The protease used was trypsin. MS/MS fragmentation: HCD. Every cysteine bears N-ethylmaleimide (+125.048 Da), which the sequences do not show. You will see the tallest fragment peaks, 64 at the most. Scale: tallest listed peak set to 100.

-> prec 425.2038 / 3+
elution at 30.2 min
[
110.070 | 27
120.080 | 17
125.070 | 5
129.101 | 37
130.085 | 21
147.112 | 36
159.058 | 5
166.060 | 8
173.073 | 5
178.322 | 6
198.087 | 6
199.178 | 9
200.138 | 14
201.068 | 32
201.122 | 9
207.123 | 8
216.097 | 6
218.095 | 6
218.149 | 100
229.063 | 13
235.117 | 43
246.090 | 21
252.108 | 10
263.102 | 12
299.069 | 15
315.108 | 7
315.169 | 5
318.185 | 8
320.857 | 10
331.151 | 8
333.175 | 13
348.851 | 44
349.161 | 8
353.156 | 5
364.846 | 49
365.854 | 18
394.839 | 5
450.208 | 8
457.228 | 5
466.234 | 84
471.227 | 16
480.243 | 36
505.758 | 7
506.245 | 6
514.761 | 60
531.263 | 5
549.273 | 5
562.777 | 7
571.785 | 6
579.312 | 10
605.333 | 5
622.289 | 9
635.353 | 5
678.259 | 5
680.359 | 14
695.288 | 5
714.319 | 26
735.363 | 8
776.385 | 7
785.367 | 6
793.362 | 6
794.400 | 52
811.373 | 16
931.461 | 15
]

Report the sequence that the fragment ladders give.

The precursor m/z of 425.2038 at charge 3+ translates to a neutral mass of 1272.590 Da.

y ladder, starting at 19.018 for water plus a proton, read from the C-terminus:
y1 147.112: +128.094 = K
y2 218.149: +71.037 = A
y3 333.175: +115.026 = D
y4 480.243: +147.068 = F
y5 579.312: +99.069 = V
y6 680.359: +101.047 = T
y7 794.400: +114.041 = N
y8 931.461: +137.061 = H
Difference between MH+ and the last y ion: 342.14 = unidentified residues

b series, read from the N-terminus, starting from a proton (1.007):
b2 246.090: +245.083 = a gap, perhaps M + N
b 695.288: +449.198 = unidentified residues

b 246.090 plus y 931.461 differs from the neutral mass plus two protons by 97.05 = P

Combined: {245.083}PHNTVFDAK. These steps give only the mass of each gap.

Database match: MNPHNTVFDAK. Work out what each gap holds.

The gap of 245.083 is MN, calculated 245.083.
The peptide's calculated mass is 1272.592 Da.

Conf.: 0.99
Peak assignments: 110.070 immonium H; 120.080 immonium F; 129.101 y1-H2O; 130.085 y1-NH3; 147.112 y1; 198.087 internal NT-H2O; 200.138 y2-H2O; 201.122 y2-NH3; 207.123 internal PH-CO; 216.097 internal NT; 218.095 a2; 218.149 y2; 229.063 b2-NH3; 235.117 internal PH; 246.090 b2; 252.108 internal HN; 263.102 internal FD; 315.169 y3-H2O; 333.175 y3; 349.161 internal NPH; 353.156 internal HNT; 450.208 internal PHNT; 457.228 y8-H2O 2+; 466.234 y8 2+; 480.243 y4; 505.758 y9-H2O 2+; 506.245 y9-NH3 2+; 514.761 y9 2+; 549.273 internal PHNTV; 562.777 y10-H2O 2+; 571.785 y10 2+; 579.312 y5; 678.259 b6-NH3; 680.359 y6; 695.288 b6; 776.385 y7-H2O; 794.400 y7; 931.461 y8